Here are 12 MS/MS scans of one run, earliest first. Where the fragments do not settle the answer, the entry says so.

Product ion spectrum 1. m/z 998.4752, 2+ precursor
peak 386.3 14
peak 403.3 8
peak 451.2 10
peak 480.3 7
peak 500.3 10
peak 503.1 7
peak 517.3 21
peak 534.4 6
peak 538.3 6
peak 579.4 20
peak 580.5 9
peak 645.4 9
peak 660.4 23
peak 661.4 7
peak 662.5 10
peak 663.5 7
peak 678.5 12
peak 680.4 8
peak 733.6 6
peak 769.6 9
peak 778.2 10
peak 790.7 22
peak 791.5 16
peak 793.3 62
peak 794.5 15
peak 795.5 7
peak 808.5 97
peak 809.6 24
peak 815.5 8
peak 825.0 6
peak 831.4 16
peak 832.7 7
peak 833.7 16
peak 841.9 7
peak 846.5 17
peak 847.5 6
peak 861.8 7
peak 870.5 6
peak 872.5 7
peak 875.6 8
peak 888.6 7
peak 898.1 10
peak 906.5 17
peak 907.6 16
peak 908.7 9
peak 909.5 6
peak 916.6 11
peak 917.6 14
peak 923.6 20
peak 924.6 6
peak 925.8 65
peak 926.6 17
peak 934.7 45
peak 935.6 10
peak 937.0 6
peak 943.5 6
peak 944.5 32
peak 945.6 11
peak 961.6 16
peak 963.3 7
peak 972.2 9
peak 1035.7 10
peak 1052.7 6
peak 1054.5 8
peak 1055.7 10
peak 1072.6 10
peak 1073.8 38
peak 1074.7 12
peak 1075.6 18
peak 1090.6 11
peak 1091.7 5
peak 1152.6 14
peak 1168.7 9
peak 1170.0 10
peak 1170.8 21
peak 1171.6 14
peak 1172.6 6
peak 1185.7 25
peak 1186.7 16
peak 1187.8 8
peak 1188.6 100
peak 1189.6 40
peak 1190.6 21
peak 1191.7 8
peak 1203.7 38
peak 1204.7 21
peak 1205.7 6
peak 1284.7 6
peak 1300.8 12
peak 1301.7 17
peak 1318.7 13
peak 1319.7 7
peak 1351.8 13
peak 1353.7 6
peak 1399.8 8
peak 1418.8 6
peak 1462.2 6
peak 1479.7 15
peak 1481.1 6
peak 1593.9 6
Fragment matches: 386.3 = y3-NH3+, 403.3 = y3+, 451.2 = b4+, 500.3 = y4-NH3+, 517.3 = y4+, 579.4 = b5+, 580.5 = b5+ isotope, 645.4 = y5+, 660.4 = b6-H2O+, 678.5 = b6+, 793.3 = b7+, 794.5 = b7+ isotope, 808.5 = y6+, 809.6 = y6+ isotope, 888.6 = b8-H2O+, 923.6 = y7+, 924.6 = y7+ isotope, 925.8 = b15++, 1073.8 = b9+, 1074.7 = b9+ isotope, 1090.6 = y8+, 1091.7 = y8+ isotope, 1188.6 = b10+, 1189.6 = b10+ isotope, 1203.7 = y9+, 1204.7 = y9+ isotope, 1301.7 = y10-NH3+, 1318.7 = y10+, 1319.7 = y10+ isotope, 1351.8 = b11+, 1399.8 = y11-H2O+, 1479.7 = b12+, 1593.9 = b13+
Plausible peptides:
1. ALEHKVDLEDYKNQQK with a calcium ion in place of two protons (+37.947 Da) (unlocalised) (0.90)
Observed mass: 1994.936 Da

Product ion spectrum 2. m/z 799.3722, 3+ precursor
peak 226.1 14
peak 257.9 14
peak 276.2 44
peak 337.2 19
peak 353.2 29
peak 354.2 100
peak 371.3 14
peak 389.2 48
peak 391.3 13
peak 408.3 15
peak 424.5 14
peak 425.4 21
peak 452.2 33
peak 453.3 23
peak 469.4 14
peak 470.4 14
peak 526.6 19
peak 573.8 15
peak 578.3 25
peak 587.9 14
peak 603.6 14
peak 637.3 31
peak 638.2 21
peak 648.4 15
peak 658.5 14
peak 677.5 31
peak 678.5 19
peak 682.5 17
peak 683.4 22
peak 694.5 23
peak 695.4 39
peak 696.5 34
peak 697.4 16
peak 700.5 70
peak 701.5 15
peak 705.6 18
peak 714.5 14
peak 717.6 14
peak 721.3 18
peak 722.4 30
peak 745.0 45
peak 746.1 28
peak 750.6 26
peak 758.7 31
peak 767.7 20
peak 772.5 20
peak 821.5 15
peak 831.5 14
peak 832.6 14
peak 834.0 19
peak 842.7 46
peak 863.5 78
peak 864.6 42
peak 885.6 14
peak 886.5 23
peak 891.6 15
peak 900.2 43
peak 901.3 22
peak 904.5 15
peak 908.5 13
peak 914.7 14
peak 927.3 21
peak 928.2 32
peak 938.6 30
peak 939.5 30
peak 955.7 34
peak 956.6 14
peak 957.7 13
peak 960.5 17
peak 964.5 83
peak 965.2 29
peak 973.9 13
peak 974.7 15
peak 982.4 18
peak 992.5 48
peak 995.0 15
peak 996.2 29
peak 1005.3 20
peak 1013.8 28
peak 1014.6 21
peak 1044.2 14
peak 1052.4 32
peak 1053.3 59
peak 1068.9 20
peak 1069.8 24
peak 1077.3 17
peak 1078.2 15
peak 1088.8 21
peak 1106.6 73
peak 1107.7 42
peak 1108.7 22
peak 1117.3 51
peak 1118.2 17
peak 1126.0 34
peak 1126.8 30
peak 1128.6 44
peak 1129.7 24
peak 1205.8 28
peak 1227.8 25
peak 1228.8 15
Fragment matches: 226.1 = b2-NH3+, 276.2 = y2+, 353.2 = b3-H2O+, 354.2 = b3-NH3+, 371.3 = b3+, 389.2 = y3+, 425.4 = b7++, 603.6 = y10++, 682.5 = y6-H2O+, 683.4 = y6-NH3+, 700.5 = y6+, 701.5 = y6+ isotope, 767.7 = b13++, 831.5 = y14++, 863.5 = y7+, 864.6 = y7+ isotope, 900.2 = y15++, 960.5 = b8-H2O+, 992.5 = y8+, 1013.8 = y17++, 1106.6 = y9+, 1107.7 = y9+ isotope
Plausible peptides:
1. QNQVKDNENVVNEYSSHLEK, carrying a sodium ion in place of a proton (+21.982 Da) at an undetermined site (0.90)
Observed mass: 2395.095 Da

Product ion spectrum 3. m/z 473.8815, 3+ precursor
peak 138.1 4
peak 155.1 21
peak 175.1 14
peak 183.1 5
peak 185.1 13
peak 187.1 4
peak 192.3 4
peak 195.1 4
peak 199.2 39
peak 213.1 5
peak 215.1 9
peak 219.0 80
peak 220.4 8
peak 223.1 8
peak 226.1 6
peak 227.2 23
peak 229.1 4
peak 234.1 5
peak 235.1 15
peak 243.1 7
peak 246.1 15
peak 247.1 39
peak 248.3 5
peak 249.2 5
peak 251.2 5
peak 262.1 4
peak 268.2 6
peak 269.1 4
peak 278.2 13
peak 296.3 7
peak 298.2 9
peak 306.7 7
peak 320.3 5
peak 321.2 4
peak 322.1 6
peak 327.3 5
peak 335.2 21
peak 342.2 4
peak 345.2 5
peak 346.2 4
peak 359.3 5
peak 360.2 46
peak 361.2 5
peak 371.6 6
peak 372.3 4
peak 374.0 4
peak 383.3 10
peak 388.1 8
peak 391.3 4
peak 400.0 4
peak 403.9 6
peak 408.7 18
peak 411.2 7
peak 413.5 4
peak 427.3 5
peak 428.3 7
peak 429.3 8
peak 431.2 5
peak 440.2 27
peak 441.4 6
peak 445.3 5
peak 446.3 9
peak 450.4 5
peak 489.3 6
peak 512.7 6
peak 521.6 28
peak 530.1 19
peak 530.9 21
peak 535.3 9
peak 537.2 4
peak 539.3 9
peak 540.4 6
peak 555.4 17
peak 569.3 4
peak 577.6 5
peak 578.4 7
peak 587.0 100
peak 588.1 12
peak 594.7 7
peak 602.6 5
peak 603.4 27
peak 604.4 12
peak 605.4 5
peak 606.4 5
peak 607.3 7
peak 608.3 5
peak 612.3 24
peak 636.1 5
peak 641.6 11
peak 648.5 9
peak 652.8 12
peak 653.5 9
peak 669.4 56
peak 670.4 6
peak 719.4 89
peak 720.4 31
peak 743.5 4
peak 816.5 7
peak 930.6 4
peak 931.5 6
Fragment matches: 175.1 = y1+, 219.0 = a2+, 246.1 = y2+, 247.1 = b2+, 278.2 = y5++, 306.7 = y6++, 335.2 = y7++, 342.2 = b3-H2O+, 360.2 = b3+, 361.2 = b3+ isotope, 383.3 = y3+, 408.7 = y8++, 440.2 = y4+, 441.4 = y4+ isotope, 489.3 = b4+, 530.9 = y10++, 555.4 = y5+, 612.3 = y6+, 669.4 = y7+, 670.4 = y7+ isotope
Plausible peptides:
1. M[Oxidation]VLEN[Deamidated]FGGDGHAR (0.98)
Mass error: -1.5 ppm | Observed mass: 1418.623 Da | Stretches of unproven order: M1-V2

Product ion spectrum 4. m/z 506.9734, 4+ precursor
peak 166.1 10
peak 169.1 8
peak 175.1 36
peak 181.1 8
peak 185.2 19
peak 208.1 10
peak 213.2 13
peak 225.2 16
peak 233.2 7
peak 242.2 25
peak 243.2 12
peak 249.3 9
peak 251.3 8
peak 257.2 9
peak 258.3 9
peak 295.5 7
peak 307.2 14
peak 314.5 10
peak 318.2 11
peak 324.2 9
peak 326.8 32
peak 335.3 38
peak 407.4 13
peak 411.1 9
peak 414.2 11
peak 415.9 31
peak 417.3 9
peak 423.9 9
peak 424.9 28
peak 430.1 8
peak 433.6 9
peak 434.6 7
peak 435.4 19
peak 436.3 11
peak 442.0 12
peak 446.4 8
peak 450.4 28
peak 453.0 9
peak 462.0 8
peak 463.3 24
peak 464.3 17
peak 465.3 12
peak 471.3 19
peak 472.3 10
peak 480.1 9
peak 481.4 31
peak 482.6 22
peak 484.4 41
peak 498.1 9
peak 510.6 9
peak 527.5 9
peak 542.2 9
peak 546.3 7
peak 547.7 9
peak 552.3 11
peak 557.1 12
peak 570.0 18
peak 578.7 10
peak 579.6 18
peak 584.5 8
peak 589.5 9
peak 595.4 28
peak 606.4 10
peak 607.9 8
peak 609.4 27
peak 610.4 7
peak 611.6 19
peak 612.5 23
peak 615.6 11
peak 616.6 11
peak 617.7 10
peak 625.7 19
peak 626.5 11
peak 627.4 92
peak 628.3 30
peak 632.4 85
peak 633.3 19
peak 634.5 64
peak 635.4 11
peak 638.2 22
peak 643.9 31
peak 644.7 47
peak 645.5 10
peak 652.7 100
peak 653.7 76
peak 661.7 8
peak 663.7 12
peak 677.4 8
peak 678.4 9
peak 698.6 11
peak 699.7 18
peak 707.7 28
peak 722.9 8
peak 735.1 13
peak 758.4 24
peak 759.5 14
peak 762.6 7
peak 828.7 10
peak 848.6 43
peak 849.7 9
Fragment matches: no ion series assigned
Plausible peptides: none found
Observed mass: 2023.864 Da

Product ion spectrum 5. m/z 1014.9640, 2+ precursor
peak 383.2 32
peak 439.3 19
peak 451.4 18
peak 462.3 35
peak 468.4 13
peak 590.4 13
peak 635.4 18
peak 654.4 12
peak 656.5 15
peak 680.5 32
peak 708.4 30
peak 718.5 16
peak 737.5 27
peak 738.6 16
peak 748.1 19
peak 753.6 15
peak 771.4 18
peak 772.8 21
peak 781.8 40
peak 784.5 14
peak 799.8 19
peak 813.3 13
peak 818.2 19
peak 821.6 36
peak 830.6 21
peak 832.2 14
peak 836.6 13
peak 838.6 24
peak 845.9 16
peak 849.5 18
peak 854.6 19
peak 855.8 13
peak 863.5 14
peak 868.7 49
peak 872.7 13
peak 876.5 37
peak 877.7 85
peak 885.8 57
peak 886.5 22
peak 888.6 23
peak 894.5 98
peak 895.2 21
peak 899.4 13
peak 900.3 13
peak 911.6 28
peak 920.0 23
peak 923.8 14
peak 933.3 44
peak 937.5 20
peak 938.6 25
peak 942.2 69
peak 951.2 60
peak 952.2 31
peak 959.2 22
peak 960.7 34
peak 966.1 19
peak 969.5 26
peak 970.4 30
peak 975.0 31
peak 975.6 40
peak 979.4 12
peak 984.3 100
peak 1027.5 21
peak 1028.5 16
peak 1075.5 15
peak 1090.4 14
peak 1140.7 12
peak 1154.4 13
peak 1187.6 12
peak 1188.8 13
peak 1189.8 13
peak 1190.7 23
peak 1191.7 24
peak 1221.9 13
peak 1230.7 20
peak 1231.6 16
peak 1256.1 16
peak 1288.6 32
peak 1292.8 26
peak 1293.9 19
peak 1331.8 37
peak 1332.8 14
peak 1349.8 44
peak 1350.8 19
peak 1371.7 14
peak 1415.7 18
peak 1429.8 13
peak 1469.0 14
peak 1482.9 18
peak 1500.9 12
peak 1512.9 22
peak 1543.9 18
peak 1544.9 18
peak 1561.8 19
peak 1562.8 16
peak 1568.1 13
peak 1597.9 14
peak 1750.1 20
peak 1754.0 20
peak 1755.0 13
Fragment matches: 451.4 = b4-NH3+, 462.3 = y4+, 468.4 = b4+, 590.4 = y5+, 680.5 = b6+, 737.5 = y6+, 738.6 = y6+ isotope, 753.6 = a7+, 845.9 = y14++, 876.5 = b8-H2O+, 877.7 = b15++ or b8-NH3+, 894.5 = b8+ or y15++, 942.2 = b16++, 975.6 = y8+, 1292.8 = b11+, 1293.9 = b11+ isotope, 1349.8 = y11+, 1350.8 = y11+ isotope, 1561.8 = y13+, 1562.8 = y13+ isotope, 1754.0 = b15+, 1755.0 = b15+ isotope
Plausible peptides:
1. LKPEPDTLC[Carbamidomethyl]AEFKADEK, carrying a calcium ion in place of two protons (+37.947 Da) at an undetermined site (0.90)
Observed mass: 2027.913 Da

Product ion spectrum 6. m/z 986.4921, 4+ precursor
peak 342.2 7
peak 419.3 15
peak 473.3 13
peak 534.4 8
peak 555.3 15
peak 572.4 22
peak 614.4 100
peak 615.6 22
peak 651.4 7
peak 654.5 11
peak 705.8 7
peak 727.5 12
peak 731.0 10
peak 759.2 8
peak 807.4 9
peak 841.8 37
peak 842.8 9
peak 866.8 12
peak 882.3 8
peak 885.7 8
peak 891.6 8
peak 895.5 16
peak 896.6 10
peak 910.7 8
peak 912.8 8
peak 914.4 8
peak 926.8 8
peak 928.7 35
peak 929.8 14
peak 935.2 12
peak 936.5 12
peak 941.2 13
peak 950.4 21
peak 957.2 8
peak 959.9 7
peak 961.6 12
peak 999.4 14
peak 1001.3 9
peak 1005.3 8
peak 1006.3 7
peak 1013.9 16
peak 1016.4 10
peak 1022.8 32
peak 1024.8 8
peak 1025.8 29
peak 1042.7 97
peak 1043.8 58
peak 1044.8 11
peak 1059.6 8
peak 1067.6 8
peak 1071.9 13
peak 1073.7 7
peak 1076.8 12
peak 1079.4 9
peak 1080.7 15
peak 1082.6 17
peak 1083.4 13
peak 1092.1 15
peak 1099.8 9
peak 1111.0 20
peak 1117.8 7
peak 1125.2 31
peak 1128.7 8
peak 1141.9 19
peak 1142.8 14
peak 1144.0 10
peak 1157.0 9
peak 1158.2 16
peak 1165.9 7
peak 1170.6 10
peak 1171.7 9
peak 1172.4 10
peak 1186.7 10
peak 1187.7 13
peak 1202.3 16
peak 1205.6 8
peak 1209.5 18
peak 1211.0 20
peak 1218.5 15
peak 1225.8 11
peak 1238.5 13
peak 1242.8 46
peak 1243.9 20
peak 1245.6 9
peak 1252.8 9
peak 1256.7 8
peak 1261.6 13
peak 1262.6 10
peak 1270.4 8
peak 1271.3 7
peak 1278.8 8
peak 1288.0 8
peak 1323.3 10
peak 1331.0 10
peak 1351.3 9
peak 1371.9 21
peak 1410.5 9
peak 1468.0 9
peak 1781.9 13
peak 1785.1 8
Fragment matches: no ion series assigned
Plausible peptides: unknown
Observed mass: 3941.939 Da

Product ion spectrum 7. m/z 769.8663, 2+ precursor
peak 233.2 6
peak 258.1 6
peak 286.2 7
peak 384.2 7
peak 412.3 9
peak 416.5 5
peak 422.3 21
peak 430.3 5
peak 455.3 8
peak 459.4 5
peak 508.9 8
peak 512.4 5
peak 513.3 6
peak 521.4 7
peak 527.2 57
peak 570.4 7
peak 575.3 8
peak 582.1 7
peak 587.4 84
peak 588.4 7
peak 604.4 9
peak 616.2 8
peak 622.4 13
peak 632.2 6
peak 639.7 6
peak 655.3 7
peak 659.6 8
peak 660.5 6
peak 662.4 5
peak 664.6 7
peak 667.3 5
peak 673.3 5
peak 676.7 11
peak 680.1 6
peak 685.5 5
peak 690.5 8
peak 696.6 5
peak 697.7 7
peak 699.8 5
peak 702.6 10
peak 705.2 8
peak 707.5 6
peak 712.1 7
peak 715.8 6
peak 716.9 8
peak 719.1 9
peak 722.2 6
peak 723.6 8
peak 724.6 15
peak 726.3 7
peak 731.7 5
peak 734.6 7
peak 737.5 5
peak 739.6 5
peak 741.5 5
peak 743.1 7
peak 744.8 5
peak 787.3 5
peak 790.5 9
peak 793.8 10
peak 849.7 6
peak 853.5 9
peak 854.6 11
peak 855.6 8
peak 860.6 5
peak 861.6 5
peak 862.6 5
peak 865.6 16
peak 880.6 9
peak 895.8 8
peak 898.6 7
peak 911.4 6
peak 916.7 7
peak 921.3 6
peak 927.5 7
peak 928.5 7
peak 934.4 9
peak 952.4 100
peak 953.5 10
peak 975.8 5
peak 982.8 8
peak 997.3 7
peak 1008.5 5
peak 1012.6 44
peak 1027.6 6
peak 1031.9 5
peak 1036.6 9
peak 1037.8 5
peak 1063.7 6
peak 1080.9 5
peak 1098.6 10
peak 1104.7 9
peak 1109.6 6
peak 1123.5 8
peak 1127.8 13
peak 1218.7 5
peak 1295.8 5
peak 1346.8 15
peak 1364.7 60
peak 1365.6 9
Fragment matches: 233.2 = a2+, 286.2 = y2-NH3+, 384.2 = a3+, 412.3 = b3+, 416.5 = y3+, 512.4 = y4-H2O+, 527.2 = b4+, 570.4 = y5-NH3+, 587.4 = y5+, 588.4 = y5+ isotope, 662.4 = a5+, 685.5 = y6-NH3+, 690.5 = b5+, 702.6 = y6+, 934.4 = b7-H2O+, 952.4 = b7+, 953.5 = b7+ isotope, 1012.6 = y8+, 1109.6 = y9-H2O+, 1123.5 = b9+, 1346.8 = b11-H2O+, 1364.7 = b11+, 1365.6 = b11+ isotope
Plausible peptides:
1. FLEDYFDGNLKR plus a sodium ion in place of a proton (+21.982 Da), site not determined (0.90)
Observed mass: 1537.718 Da

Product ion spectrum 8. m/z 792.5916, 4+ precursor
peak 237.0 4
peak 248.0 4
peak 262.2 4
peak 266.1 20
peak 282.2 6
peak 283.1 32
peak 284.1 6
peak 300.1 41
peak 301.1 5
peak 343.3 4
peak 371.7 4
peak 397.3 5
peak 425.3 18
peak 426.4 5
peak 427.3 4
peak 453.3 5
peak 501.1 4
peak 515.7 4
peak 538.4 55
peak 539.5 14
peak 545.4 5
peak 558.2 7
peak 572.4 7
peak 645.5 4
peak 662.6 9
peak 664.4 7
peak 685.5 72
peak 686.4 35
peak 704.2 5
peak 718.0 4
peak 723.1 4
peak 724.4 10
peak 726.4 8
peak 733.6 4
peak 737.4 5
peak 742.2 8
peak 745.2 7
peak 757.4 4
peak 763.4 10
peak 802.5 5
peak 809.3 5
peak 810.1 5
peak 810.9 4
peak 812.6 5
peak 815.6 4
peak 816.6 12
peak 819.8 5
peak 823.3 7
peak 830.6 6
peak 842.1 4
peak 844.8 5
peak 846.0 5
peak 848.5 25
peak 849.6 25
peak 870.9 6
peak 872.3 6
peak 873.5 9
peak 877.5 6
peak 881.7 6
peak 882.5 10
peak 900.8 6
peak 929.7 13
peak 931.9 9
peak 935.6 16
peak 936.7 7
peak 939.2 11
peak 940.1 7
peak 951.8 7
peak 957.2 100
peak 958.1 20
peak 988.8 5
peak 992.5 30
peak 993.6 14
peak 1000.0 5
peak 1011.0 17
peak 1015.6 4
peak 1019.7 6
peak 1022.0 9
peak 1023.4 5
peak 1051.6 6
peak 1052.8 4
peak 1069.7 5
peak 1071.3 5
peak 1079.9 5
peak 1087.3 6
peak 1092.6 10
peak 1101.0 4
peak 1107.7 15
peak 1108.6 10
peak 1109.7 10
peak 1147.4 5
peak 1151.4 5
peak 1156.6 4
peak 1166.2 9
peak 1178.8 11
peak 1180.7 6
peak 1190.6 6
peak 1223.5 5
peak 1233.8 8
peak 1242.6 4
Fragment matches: 262.2 = y2+, 282.2 = b3-H2O+, 283.1 = b3-NH3+, 300.1 = b3+, 397.3 = b4+, 425.3 = y3+, 426.4 = y3+ isotope, 538.4 = y4+, 539.5 = y4+ isotope, 685.5 = y5+, 686.4 = y5+ isotope, 724.4 = b7-H2O+, 848.5 = y6+, 931.9 = y16++, 935.6 = y7+, 936.7 = y7+ isotope, 957.2 = y25+++, 992.5 = y8+, 993.6 = y8+ isotope, 1022.0 = b19-H2O++, 1107.7 = y9+, 1108.6 = y9+ isotope, 1178.8 = y10+
Plausible peptides:
1. NGQPESEDKYGTTTSQLDADGSYFLYSR and a potassium ion in place of a proton (+37.956 Da), position not fixed by the fragments (0.90)
Observed mass: 3166.337 Da

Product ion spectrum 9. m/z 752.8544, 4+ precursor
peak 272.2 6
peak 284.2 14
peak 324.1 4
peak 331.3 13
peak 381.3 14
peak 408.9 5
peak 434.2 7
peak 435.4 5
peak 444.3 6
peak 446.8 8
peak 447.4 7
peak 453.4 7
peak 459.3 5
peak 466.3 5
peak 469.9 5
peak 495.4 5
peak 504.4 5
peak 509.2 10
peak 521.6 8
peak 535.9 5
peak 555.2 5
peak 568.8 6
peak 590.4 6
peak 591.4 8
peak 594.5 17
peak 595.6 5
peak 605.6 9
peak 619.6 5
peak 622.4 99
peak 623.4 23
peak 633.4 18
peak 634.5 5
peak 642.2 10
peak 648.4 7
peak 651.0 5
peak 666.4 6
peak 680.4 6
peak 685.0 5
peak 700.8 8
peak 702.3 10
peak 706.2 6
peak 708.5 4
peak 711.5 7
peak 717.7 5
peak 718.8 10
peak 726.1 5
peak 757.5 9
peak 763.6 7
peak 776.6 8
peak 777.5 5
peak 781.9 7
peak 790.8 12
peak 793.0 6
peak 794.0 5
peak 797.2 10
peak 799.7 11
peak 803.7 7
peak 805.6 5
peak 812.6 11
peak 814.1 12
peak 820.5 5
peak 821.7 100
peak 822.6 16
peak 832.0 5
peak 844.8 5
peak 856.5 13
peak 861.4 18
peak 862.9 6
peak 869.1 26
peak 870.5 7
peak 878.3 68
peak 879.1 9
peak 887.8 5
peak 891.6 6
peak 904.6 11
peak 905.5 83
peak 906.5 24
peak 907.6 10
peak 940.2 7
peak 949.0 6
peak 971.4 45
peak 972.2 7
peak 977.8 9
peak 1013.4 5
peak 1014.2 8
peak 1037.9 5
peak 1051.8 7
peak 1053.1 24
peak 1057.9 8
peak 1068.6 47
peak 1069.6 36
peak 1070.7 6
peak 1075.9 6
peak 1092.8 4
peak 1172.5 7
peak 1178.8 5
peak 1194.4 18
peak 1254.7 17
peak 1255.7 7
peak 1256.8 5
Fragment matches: 509.2 = b4+, 622.4 = b5+, 623.4 = b5+ isotope, 702.3 = y18+++ or b6-NH3+, 776.6 = b7+, 793.0 = y14++, 812.6 = y15-H2O++, 821.7 = y15++, 878.3 = y16++, 905.5 = b8+, 906.5 = b8+ isotope, 971.4 = y17++, 1068.6 = b9+, 1069.6 = b9+ isotope, 1194.4 = y21++, 1254.7 = b10+, 1255.7 = b10+ isotope
Plausible peptides:
1. KYC[Carbamidomethyl]GIPGEYWLGNDKISQLTNMGPTK + a calcium ion in place of two protons (+37.947 Da) (site open) (0.90)
Observed mass: 3007.388 Da

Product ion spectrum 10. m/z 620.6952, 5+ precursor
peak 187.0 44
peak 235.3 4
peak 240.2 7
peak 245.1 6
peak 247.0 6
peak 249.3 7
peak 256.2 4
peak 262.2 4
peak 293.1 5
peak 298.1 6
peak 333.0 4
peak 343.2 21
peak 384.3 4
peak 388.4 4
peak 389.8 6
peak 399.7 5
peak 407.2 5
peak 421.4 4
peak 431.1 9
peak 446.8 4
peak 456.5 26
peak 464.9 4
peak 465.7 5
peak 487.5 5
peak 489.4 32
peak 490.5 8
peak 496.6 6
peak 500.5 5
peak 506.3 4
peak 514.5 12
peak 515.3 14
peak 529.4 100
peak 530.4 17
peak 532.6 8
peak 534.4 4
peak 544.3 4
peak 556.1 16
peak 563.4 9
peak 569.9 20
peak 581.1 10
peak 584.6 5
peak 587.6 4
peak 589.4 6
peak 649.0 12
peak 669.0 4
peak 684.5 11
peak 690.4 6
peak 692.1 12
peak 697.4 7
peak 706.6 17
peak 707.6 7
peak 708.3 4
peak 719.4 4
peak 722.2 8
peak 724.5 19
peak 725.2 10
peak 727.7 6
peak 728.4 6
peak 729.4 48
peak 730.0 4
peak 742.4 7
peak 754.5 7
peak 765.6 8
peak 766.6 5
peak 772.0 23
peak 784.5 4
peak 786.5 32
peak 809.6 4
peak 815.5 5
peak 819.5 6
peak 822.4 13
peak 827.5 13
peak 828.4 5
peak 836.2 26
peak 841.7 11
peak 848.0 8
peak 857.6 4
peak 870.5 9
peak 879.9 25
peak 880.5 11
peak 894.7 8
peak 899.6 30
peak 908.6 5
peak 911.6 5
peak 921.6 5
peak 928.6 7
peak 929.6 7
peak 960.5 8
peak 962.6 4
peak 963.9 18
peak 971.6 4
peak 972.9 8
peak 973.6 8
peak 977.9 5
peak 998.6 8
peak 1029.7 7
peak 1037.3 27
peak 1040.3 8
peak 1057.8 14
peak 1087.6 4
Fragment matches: no ion series assigned
Plausible peptides: not identified
Observed mass: 3098.440 Da

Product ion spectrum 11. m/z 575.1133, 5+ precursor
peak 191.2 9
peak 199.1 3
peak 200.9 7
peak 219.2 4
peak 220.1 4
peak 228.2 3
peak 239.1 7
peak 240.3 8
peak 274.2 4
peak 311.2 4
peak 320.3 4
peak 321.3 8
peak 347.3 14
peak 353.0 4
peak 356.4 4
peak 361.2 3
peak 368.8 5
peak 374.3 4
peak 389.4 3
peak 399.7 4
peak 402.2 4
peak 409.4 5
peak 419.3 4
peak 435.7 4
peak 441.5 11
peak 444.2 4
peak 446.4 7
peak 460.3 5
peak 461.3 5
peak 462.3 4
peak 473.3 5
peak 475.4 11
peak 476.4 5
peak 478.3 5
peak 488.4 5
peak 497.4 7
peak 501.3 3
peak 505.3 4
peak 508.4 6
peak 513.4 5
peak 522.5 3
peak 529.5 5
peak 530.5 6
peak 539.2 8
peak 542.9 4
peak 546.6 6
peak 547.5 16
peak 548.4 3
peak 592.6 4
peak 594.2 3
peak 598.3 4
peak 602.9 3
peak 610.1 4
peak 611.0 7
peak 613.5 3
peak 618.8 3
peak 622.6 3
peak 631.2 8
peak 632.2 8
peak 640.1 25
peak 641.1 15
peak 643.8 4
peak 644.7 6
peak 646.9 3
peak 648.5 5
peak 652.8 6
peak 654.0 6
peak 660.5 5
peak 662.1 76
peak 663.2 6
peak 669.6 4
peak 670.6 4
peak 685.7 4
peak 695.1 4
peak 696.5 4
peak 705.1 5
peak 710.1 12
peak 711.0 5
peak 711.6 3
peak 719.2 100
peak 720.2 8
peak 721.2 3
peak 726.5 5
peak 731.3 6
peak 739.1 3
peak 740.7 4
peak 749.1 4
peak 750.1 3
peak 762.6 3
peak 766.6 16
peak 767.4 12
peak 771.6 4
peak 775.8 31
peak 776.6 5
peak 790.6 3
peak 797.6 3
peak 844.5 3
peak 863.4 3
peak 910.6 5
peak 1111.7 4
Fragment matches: no ion series assigned
Plausible peptides: unknown
Observed mass: 2870.530 Da

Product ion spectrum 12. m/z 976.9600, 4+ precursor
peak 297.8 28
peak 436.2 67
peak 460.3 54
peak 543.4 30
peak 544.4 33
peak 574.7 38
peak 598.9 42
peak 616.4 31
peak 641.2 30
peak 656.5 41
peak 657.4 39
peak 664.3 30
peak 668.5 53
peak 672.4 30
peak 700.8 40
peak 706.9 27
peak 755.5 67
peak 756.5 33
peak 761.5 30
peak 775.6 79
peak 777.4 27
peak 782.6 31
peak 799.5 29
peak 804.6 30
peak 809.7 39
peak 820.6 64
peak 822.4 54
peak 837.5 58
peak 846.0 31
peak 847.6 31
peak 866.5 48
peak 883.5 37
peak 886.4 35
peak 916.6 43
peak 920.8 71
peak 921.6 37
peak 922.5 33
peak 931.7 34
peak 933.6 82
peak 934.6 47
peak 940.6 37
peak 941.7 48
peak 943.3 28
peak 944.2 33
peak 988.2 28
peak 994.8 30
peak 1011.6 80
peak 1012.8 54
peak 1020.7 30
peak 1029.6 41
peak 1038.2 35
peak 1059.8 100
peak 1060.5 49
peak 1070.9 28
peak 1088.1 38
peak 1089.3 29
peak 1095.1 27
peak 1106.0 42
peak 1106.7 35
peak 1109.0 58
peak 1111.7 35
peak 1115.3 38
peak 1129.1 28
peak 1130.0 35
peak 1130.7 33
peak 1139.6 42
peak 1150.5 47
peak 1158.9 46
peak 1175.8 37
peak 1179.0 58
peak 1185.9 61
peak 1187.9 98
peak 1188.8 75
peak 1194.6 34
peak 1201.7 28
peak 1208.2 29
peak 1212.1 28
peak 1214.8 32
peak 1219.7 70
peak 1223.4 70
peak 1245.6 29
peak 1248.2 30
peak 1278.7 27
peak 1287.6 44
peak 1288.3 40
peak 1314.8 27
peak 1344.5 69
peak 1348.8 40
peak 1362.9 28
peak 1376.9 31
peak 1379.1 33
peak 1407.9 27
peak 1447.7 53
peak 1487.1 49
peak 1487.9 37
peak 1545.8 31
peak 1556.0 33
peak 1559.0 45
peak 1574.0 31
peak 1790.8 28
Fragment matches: no ion series assigned
Plausible peptides: no confident match
Observed mass: 3903.811 Da

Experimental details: The sample was taken from Ovis aries. Sample conditions: strain: Ile-de-France; material: granulosa cells from preovulatory follicles; fraction: gel band 2. enzyme=trypsin. Measurements were performed with LTQ Orbitrap Velos as the instrument. Expect fragment mass errors of up to 0.5 m/z.